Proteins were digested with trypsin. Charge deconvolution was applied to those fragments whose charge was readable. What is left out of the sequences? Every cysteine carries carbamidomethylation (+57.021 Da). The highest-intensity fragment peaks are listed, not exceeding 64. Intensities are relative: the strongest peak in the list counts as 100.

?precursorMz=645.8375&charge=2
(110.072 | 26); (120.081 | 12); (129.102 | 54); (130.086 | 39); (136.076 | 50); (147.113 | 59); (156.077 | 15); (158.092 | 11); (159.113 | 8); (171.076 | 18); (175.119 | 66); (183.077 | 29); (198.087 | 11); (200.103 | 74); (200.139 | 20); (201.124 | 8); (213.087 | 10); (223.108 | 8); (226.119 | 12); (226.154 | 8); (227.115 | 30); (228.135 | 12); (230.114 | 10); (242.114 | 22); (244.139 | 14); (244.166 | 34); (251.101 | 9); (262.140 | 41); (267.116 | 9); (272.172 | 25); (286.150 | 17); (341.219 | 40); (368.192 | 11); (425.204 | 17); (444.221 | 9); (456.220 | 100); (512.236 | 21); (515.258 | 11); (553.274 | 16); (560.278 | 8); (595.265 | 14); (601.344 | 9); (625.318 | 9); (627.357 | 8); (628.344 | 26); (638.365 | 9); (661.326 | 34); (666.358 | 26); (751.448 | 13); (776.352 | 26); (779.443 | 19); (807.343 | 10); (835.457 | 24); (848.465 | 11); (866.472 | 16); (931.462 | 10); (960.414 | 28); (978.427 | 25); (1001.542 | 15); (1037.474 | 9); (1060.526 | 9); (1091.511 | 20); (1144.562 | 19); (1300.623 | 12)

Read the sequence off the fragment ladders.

The precursor, m/z 645.8375 with charge state 2+, has neutral mass 1289.660 Da.

y ladder as read from the C-terminus, with water plus a proton (19.018) as the base:
y1 147.113: +128.095 = K
y2 262.140: +115.027 = D
y3 425.204: +163.064 = Y
y4 512.236: +87.032 = S
y5 625.318: +113.082 = L/I
y7 835.457: +210.139 = a mass that would fit L/I + P
The whole peptide (MH+) lies 455.21 above the last y ion, matching an unresolved gap

b fragments, read from the N-terminus, starting with one proton (1.007):
b2 244.139: +243.132 = a mass that would fit D + K, or R + S
b4 456.220: +212.081 = a mass that would fit D + P
b5 553.274: +97.054 = P
b6 666.358: +113.084 = L/I
b7 779.443: +113.085 = L/I
b8 866.472: +87.029 = S
b10 1144.562: +278.090 = a mass that would fit D + Y, or F + M, or M + M(+15.99)
Taking water and the last b ion from MH+ leaves 128.10 = K

Result: <243.132><212.081>PLLSYDK, incomplete where a mass is shown. Any L could be I.

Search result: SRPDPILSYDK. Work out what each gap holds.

SR weighs 243.133, for the gap of 243.132.
PD weighs 212.080, for the gap of 212.081.
Total: 1289.662 Da calculated, 1289.660 Da from the precursor.

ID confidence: 99%
Fragment matches: b4 (456.220), y1 (147.113), y1-18 (129.102), Y immonium (136.076), y2 (262.140), y1-17 (130.086), b2-17 (227.115), b6 (666.358), y7 (835.457), y4 (512.236), b10 (1144.562), b7 (779.443), y3 (425.204), b8 (866.472), b5 (553.274), b2 (244.139), a7 (751.448), b8-18 (848.465), a6 (638.365), y5 (625.318)